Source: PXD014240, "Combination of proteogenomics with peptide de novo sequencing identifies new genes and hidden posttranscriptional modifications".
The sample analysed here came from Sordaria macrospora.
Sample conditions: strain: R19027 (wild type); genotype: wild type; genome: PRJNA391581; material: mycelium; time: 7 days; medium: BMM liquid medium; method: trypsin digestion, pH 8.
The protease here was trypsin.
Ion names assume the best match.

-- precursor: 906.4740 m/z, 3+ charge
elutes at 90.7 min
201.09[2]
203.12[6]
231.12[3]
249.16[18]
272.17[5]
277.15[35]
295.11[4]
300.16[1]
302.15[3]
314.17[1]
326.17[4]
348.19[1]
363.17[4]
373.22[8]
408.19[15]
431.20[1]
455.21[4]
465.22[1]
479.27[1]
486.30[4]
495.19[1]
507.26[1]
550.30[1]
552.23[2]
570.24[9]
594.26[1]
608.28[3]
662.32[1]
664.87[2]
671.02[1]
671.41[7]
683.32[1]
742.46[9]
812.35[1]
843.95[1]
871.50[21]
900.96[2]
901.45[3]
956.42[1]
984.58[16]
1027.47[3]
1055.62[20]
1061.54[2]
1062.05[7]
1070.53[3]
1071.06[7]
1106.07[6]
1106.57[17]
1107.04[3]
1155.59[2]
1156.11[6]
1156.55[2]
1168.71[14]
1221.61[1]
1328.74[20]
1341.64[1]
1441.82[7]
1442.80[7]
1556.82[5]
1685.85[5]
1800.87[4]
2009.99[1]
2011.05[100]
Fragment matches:
2011.05,y18
277.15,b2
871.50,y8
1055.62,y10
1328.74,y12
249.16,a2
984.58,y9
408.19,b3
1168.71,y11
570.24,PLDED internal
742.46,y7
373.22,y3
671.41,y6
1441.82,y13
1062.05,y19-NH3++
1106.07,y20++
203.12,MV-CO internal
272.17,y2
1556.82,y14
295.11,YM internal
486.30,y4
326.17,PLD internal
455.21,EPLD internal
302.15,MVA internal
231.12,MV internal
1070.53,y19++
900.96,y16++
1061.54,y19-H2O++
664.87,y12++
201.09,AE internal
1155.59,y21++
479.27,a4
300.16,VAE internal
507.26,b4
683.32,PLDEDL internal
465.22,YMVA internal
431.20,MVAE internal
314.17,AIE internal
Peptide: LYMVAEPLDEDLC(cam)LAIEAGKITPR (90%)
Mods: carbamidomethylation on C13
Error: +6.8 ppm
Explained intensity: 82%
Bond coverage: 18 of 23
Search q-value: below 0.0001
Protein match: Elongation factor 2 (SMACR_00852, A0A8S9A7J5)
Protein's organism: Sordaria macrospora
Measured neutral mass: 2716.400 Da